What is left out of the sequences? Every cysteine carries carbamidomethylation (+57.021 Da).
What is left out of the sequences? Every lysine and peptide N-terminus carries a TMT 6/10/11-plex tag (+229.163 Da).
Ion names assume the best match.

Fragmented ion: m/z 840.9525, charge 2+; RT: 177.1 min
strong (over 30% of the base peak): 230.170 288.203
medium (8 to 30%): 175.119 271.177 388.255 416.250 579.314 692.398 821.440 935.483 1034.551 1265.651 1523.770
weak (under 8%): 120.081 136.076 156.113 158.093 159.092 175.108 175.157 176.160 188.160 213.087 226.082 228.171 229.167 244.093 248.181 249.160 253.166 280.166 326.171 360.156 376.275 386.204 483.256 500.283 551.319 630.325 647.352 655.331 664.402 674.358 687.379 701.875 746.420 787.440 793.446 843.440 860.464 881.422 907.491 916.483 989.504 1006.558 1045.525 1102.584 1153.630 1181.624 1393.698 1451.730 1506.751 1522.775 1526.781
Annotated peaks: imm. F 120.08, imm. Y 136.08, y1-NH3 158.09, imm. W 159.09, y1 175.12, internal PD 213.09, internal EN-H2O 226.08, intact tag 230.17, internal EN 244.09, y2-NH3 271.18, y2 288.20, internal PDL 326.17, internal FPD 360.16, y3-NH3 386.20, a1 388.26, b1 416.25, y4-NH3 483.26, y4 500.28, a2 551.32, b2 579.31, y5-NH3 630.33, y5 647.35, a3 664.40, b3 692.40, y6 746.42, a4 793.45, b4 821.44, y7-NH3 843.44, y7 860.46, a5 907.49, b5 935.48, y8 989.50, a6 1006.56, b6 1034.55, y9 1102.58, a7 1153.63, b7 1181.62, y10 1265.65, b9 1393.70
Candidate: WYLENVFPDLR
Probability correct: 99%
Close rivals: nothing close
Formula: C78[13C]4H118N17[15N]O20
Calculated mass: 1679.8874 Da
Error: +1.8 ppm
Explained intensity: 82%
Cleavages seen: 9 of 10
Protein's organism: Homo sapiens
Residues the ladder does not order: P8-D9

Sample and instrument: The sample material stems from Homo sapiens. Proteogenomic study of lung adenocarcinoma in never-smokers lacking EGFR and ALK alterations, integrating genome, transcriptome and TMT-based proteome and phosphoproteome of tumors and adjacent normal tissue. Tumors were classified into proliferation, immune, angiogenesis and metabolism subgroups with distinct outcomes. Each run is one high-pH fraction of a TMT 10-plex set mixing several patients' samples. Sample details: material: lung tissue; clinical group: never-smoker lung adenocarcinoma without EGFR or ALK alteration; extract: tryptic peptides, high-pH reversed-phase fraction, global proteome; fraction: 18. Enzymatic digestion was performed using trypsin. The peptide ions were fragmented by HCD; the mass spectrometer was Q Exactive.